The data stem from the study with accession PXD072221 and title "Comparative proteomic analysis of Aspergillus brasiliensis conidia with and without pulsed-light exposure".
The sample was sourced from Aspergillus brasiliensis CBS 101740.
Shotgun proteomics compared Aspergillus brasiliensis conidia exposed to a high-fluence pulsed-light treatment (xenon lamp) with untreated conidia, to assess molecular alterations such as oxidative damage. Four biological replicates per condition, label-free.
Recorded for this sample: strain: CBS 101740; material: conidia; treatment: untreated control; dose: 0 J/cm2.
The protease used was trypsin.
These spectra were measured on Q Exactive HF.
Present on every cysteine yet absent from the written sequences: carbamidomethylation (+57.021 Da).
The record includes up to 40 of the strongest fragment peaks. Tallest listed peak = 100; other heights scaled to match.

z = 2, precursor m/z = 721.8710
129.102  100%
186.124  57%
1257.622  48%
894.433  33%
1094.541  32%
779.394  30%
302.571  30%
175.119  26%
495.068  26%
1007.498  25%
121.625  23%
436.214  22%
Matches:
#1 GKYSLDDFTLQR 99%
Modified residues: none
Calculated mass: 1441.7201 Da
Precursor error: +5.1 ppm
Bonds covered: 6 of 11
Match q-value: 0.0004
Protein: cAMP-dependent protein kinase (ASPBRDRAFT_405588, A0A1L9UXK0)
Residues: 160-171
Organism: Aspergillus brasiliensis
Stretches of unproven order: G1-K2, D7-Q11
Assigned peaks:
129.102  100% = unassigned
186.124  57% = b2
1257.622  48% = y10
894.433  33% = y7
1094.541  32% = y9
779.394  30% = y6
302.571  30% = unassigned
175.119  26% = y1
495.068  26% = unassigned
1007.498  25% = y8
121.625  23% = unassigned
436.214  22% = b4